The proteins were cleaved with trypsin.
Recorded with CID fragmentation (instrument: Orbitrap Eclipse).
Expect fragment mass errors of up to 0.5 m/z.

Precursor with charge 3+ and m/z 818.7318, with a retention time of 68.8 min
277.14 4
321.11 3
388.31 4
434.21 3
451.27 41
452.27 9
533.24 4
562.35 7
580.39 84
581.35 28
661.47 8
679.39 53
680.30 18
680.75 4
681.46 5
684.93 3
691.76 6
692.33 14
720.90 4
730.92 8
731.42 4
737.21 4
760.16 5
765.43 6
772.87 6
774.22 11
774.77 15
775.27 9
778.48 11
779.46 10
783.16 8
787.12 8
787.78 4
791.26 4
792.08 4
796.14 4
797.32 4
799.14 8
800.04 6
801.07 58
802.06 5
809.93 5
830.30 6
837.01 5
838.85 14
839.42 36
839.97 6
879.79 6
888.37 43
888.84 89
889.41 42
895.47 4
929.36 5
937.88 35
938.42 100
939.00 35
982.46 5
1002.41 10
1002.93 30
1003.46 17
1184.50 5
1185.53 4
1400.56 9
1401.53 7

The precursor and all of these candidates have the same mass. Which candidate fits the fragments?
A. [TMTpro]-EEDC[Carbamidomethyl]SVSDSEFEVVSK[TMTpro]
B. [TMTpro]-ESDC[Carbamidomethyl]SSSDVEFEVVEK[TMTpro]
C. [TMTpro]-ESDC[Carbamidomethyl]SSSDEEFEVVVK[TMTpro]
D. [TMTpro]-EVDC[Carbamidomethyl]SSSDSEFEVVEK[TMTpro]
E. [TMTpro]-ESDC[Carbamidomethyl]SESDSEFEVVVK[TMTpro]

D, namely [TMTpro]-EVDC[Carbamidomethyl]SSSDSEFEVVEK[TMTpro].

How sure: 99%
Labelled peaks:
* 434.21 = b1
* 451.27 = y1
* 452.27 = y1 isotope
* 533.24 = b2
* 562.35 = y2-H2O
* 580.39 = y2
* 581.35 = y2 isotope
* 661.47 = y3-H2O
* 679.39 = y3
* 680.30 = y3 isotope
* 691.76 = b10-H2O(2+)
* 765.43 = b11-H2O(2+)
* 774.77 = b11(2+)
* 778.48 = y4
* 838.85 = b12(2+)
* 888.84 = b13(2+)
* 895.47 = b5
* 937.88 = b14(2+)
* 982.46 = b6
* 1002.93 = b15(2+)
* 1184.50 = b8
* 1185.53 = b8 isotope
* 1400.56 = b10
* 1401.53 = b10 isotope